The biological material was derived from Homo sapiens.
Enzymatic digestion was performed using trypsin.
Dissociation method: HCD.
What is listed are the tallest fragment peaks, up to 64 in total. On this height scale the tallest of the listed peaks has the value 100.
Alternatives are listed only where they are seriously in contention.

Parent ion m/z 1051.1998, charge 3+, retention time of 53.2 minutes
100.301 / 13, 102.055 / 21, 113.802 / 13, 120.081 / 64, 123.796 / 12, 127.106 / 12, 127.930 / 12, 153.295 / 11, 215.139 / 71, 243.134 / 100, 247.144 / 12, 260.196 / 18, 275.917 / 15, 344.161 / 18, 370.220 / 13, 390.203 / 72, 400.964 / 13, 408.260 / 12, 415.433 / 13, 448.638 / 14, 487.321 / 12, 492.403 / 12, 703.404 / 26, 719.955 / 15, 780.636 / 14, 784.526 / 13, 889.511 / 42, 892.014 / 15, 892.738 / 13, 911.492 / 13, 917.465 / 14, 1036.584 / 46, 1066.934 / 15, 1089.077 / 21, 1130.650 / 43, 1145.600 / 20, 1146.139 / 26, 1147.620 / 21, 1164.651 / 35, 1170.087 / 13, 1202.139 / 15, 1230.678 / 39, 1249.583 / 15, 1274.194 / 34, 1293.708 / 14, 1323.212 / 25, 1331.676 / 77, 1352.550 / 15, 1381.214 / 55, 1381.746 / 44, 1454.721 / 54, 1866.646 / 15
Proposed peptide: ELFVDSGLLRPMVEGQSQQFSVSENLLK isolated at M+1 [90%]
PTMs: none
Molecular formula: C139H224N36O45S
Monoisotopic mass: 3149.6067 Da
From protein: Thyroglobulin (TG, P01266)
Location: 414-441
Organism: Homo sapiens
Precursor neutral mass: 3150.578 Da (M+1 peak)
Assigned peaks: b2 (243.134), y24^2 (1331.676), b3 (390.203), a2 (215.139), Imm-F (120.081), y25^2 (1381.214), y9 (1036.584), y8 (889.511), y6 (703.404), y10-NH3 (1147.620), a1 (102.055), y20^2 (1145.600), y2 (260.196), y21^2 (1202.139), y4 (487.321), internal-FV (247.144)